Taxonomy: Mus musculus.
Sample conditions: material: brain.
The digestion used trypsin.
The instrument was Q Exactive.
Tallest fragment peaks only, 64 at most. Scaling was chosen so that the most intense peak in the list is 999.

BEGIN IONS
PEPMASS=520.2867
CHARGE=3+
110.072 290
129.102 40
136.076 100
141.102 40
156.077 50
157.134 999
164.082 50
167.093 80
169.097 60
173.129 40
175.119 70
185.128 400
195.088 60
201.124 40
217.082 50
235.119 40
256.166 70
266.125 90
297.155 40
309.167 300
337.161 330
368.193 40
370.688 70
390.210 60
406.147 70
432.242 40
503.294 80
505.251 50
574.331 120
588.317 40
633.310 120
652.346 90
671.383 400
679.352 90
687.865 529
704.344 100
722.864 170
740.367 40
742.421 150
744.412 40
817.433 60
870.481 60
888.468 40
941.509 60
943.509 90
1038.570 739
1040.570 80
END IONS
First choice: ALAAGHPAQAPAINTR, probability 99%
Mods: none
Calculated mass: 1557.8376 Da
Precursor mass error: +0.4 ppm
Bonds covered: 13 of 15
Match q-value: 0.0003
Source protein: Spectrin beta chain (Sptbn2, Q68FG2)
Organism: Mus musculus
Termini: one end was not made by the enzyme
Residues whose order the peaks leave open: A4-G5, N14-T15
Matched peaks: 110.072 = imm H | 141.102 = internal PA-CO | 157.134 = a2+ | 167.093 = internal GH-CO | 169.097 = internal PA | 175.119 = y1+ | 185.128 = b2+ | 195.088 = internal GH | 235.119 = internal HP | 256.166 = b3+ | 266.125 = internal AGH | 297.155 = internal PAQ | 337.161 = internal AAGH | 368.193 = internal PAQA | 390.210 = y3+ | 503.294 = y4+ | 574.331 = y5+ | 588.317 = y11++ | 652.346 = y13++ | 671.383 = y6+ | 679.352 = y14-NH3++ | 687.865 = y14++ | 742.421 = y7+ | 744.412 = y15++ | 817.433 = b9+ | 870.481 = y8+ | 888.468 = b10+ | 941.509 = y9+ | 1038.570 = y10+